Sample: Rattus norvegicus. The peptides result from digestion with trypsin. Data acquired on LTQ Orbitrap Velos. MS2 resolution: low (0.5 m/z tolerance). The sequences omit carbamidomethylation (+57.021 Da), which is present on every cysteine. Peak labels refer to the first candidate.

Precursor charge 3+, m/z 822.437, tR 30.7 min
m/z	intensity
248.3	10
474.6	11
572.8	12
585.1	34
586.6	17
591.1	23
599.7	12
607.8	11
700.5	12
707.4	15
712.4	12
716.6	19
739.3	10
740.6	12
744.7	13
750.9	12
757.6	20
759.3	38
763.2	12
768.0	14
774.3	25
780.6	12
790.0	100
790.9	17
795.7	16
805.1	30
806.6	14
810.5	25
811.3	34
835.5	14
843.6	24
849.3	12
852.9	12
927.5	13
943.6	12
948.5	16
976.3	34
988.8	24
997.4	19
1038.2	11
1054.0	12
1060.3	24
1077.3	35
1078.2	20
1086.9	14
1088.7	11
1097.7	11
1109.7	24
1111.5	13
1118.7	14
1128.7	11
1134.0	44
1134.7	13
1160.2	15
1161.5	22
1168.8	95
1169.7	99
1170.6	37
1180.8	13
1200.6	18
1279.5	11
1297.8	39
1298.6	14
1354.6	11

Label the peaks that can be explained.
y2 248.3
y10++ 585.1
b10-H2O++ 591.1
y5 or b10++ 599.7
y6 700.5
b6 707.4
y7 757.6
y13++ 759.3
b7 835.5
b8 948.5
y17++ 997.4
y18++ 1077.3
b19++ 1109.7
b9 1111.5
y19++ 1134.0
b20++ or y20-H2O++ 1160.2
y10 1168.8
b11 1297.8
b11 iso1 1298.6

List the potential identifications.
KALCSFQIYSVPWKGTHTLTK
How sure: very strong